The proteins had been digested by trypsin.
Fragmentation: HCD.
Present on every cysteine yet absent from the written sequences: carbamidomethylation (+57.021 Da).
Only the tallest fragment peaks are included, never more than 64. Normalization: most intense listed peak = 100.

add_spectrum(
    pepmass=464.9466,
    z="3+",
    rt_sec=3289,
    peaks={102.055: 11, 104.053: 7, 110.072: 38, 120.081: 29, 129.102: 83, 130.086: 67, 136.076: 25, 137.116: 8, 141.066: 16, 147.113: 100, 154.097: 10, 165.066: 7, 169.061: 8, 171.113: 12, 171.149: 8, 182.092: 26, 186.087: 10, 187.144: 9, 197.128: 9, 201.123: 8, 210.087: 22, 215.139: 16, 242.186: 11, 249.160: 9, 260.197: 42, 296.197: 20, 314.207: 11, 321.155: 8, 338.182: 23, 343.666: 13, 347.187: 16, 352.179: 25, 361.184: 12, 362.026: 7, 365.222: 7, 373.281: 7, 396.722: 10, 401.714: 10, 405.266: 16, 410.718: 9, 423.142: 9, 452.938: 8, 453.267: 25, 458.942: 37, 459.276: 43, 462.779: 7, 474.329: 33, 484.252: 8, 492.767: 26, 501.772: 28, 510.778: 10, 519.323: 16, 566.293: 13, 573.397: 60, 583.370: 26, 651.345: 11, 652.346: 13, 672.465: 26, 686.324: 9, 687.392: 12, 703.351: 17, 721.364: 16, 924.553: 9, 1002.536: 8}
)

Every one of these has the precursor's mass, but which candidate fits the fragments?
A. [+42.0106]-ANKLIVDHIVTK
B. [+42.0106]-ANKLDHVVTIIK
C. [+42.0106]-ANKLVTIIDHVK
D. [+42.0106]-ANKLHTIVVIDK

Choice B ([+42.0106]-ANKLDHVVTIIK).

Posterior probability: 0.99
What each peak is: y1 +K at 147.113; y2 +I at 260.197; y3 +I at 373.281; y3++ at 187.144; y4 +T at 474.329; y5 +V at 573.397; y6 +V at 672.465; y7++ +H at 405.266; y8 +D at 924.553; y8++ at 462.779; y9++ +L at 519.323; y10++ +K at 583.370; b6 at 721.364; b6++ at 361.184; b7++ +V at 410.718; b9++ +VT at 510.778; y1-H2O at 129.102; y1-NH3 at 130.086; y2-H2O at 242.186; b2-H2O at 210.087; b3-H2O at 338.182; b5-H2O at 566.293; b6-H2O at 703.351; b6-H2O++ at 352.179; b7-H2O++ at 401.714; b9-H2O at 1002.536; b9-H2O++ at 501.772; precursor-H2O+++ at 458.942; internal TI-H2O at 197.128; internal VT at 201.123; internal TI at 215.139; internal VTI-H2O at 296.197; internal VTI at 314.207; immonium H at 110.072; precursor-H2O+++ 13C at 459.276